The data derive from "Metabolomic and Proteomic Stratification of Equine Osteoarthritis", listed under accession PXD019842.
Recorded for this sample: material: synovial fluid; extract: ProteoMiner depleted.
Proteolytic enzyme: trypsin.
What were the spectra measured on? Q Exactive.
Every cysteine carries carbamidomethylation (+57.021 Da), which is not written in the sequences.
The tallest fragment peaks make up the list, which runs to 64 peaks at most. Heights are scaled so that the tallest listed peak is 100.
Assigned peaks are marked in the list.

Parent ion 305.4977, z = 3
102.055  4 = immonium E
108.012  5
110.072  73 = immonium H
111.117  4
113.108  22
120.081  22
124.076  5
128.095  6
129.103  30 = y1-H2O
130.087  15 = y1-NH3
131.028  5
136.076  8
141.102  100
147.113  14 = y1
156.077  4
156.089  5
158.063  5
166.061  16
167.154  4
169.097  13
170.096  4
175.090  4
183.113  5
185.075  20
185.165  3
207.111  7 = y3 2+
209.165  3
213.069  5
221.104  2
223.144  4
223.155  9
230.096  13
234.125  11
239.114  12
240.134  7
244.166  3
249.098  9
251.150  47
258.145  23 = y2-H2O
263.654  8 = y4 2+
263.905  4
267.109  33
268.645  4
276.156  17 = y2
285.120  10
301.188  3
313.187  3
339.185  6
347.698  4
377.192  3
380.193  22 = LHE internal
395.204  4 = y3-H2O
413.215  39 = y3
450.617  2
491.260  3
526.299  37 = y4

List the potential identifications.
* MEKLHEK (very high)

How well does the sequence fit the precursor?
Error in ppm: +2.3 (calculated m/z 305.4970).